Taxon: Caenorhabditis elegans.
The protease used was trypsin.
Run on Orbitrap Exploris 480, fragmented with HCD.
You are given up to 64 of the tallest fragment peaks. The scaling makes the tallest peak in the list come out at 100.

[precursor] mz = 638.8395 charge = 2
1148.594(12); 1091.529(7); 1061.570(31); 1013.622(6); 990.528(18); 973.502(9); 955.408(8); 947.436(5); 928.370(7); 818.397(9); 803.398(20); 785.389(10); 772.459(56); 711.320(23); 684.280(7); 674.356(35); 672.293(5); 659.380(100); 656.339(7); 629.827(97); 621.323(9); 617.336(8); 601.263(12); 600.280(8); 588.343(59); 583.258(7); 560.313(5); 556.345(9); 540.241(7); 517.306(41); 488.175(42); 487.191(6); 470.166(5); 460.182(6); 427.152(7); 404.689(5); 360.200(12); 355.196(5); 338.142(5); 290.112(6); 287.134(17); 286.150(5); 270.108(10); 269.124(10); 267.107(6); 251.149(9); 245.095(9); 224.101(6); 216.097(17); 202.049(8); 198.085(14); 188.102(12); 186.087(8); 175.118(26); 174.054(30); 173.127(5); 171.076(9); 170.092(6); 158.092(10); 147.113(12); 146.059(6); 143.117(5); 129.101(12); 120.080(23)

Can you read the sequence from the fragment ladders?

Converting the precursor at m/z 638.8395 (2+) to neutral mass gives 1275.664 Da.

y ladder, starting at 19.018 for water plus a proton, read from the C-terminus:
y1 175.118: +156.100 = R
y? 517.306: +342.188 = a gap that could be R + W
y? 588.343: +71.037 = A
y? 659.380: +71.037 = A
y? 772.459: +113.079 = L/I
y? 990.528: +218.069 = a gap that could be A + M(+15.99), or M + S
y? 1061.570: +71.042 = A
y? 1148.594: +87.024 = S
Whole peptide (MH+) minus the last y ion: 128.08 = Q

b ladder, read from the N-terminal end, beginning with a proton (1.007):
b2 216.097: +215.090 = a gap that could be N + T, or Q + S
b3 287.134: +71.037 = A

These steps get as far as QSA<gap 218.069>LAA<gap 342.188>R, leaving the gaps open. L = Leu or Ile.

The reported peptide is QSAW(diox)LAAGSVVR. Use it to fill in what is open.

W(diox) weighs 218.069, for the gap of 218.069.
GSVV weighs 342.190, for the gap of 342.188.
Whole peptide: calculated 1275.657 Da, measured 1275.664.

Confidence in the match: very likely, 90%
Peak annotations: 158.092 (y1-17), 175.118 (y1), 188.102 (a2), 198.085 (b2-18), 216.097 (b2), 269.124 (b3-18), 270.108 (b3-17), 287.134 (b3), 290.112 (internal AW(diox)), 487.191 (b4-18), 488.175 (b4-17), 517.306 (y5), 588.343 (y6), 600.280 (b5-18), 601.263 (b5-17), 629.827 (parent-18^2+), 659.380 (y7), 672.293 (b6-17), 772.459 (y8), 973.502 (y9-17), 990.528 (y9), 1061.570 (y10), 1148.594 (y11)